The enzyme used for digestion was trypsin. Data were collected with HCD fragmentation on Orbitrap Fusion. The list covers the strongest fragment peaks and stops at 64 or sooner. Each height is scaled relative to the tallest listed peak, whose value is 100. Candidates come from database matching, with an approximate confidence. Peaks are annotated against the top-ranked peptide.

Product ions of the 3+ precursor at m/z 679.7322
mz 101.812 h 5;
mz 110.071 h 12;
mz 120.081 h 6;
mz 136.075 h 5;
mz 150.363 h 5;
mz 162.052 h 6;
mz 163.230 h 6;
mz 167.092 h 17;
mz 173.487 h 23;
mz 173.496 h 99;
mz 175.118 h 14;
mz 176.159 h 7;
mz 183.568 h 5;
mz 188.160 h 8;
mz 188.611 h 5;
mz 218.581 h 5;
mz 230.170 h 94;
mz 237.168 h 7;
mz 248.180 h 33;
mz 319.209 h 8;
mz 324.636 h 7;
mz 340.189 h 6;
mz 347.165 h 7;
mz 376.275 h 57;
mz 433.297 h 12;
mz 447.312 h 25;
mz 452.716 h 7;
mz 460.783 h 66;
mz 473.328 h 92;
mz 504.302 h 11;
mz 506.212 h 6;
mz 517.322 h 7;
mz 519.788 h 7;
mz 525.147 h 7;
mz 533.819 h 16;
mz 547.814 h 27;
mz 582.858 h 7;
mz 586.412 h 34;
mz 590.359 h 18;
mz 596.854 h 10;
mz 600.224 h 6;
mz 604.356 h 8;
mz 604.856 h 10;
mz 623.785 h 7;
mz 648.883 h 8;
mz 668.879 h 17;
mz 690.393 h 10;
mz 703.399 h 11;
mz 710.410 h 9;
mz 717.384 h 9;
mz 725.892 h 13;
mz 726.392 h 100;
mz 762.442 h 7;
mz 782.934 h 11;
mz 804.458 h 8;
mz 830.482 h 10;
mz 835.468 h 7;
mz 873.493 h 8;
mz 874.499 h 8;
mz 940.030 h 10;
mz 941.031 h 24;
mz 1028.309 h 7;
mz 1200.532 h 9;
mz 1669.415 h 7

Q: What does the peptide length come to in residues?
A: The peptide is 12 residues long.

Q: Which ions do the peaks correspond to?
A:
| m/z | ion |
|---|---|
| 376.275 | y1 |
| 473.328 | y2 |
| 237.168 | y2++ |
| 586.412 | y3 |
| 830.482 | y5 |
| 460.783 | b4++ |
| 504.302 | b5++ |
| 547.814 | b6++ |
| 604.356 | b7++ |
| 668.879 | b8++ |
| 726.392 | b9++ |
| 782.934 | b10++ |
| 717.384 | b9-H2O++ |
| 120.081 | imm F |
| 230.170 | tag ion |
| 604.856 | b7++ isotope |

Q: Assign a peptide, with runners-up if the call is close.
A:
1. (+229.16)-AK(+229.16)FDSSLEDLPK(+229.16) (confidence 0.99)

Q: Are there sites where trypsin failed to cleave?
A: Missed after K2; count 1.

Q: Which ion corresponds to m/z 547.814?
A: m/z 547.814 is due to b6++, that is, the first 6 residues (AKFDSS), charge 2+.

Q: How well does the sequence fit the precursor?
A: Expected m/z 679.7327; deviation -0.7 ppm.